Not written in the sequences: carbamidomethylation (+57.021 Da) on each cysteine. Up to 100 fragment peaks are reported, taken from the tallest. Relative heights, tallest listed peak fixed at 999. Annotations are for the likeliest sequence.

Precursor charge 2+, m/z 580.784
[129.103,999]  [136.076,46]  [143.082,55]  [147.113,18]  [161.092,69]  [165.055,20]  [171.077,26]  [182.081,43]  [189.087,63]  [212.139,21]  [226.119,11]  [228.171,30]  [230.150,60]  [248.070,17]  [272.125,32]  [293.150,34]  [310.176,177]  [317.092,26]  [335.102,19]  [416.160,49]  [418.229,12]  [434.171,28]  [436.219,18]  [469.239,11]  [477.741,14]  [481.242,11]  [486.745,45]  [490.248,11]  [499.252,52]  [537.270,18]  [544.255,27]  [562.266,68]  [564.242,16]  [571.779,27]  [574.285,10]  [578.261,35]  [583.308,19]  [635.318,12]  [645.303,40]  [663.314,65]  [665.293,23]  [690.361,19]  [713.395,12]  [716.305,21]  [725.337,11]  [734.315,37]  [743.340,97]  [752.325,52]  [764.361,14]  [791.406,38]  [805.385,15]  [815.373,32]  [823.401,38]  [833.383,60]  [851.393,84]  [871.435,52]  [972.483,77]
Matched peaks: 182.081: y1 | 310.176: y2 | 583.308: y5 | 743.340: y6 | 871.435: y7 | 436.219: y7^2+ | 972.483: y8 | 486.745: y8^2+ | 537.270: y9^2+ | 189.087: b2 | 418.229: b4 | 578.261: b5 | 665.293: b6 | 752.325: b7 | 851.393: b8 | 490.248: b9^2+ | 293.150: y2-17 | 477.741: y8-18^2+ | 171.077: b2-18 | 272.125: b3-18 | 734.315: b7-18 | 833.383: b8-18 | 481.242: b9-18^2+ | 161.092: a2 | 823.401: a8 | 571.779: prec-18^2+ | 317.092: internal-CSS-18 | 335.102: internal-CSS | 434.171: internal-CSSV | 136.076: immonium Y
Top hit: STTKCSSVKY - 99%
Modified residues: only the fixed ones | Elemental formula: C48H81N13O18S | Calculated mass: 1159.5543 Da | Bonds covered: 9 of 9 | Termini: one end was not made by the enzyme

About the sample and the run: Protein cleavage by Asp-N. Fragmentation: HCD; instrument: Orbitrap Exploris 480.